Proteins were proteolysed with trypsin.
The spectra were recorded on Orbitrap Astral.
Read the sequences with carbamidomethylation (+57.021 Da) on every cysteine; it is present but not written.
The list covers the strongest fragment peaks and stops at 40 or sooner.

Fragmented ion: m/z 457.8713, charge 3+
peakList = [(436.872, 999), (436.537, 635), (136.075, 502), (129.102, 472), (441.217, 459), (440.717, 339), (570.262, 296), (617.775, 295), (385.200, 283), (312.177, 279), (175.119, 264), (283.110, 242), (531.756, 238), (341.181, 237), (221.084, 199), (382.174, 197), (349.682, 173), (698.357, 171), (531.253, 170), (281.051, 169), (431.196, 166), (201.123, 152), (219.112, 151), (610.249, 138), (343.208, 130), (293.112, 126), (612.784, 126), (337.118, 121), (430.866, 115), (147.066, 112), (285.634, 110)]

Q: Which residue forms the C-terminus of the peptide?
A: Arginine, R.

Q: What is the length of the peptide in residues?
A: 10 residues long.

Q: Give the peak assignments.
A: 175.119 y1 +R, 312.177 y2 +H, 441.217 y3 +E, 570.262 y4 +E, 285.634 y4^2, 698.357 y5 +K, 349.682 y5^2, 385.200 y6^2 +A, 531.253 y8^2 +YE, 612.784 y9^2 +Y, 440.717 y7-18^2, 610.249 b5-64, 283.110 a2, 436.537 prec-64^3, 293.112 int YE, 136.075 immonium Y, 436.872 prec-64^3 M+1

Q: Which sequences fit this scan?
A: M[Oxidation]YYEAKEEHR - very strong

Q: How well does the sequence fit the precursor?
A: The deviation from the calculated m/z of 457.8714 is -0.3 ppm.

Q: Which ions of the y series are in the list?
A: y1, y2, y3, y4, y5, y6, y8 and y9.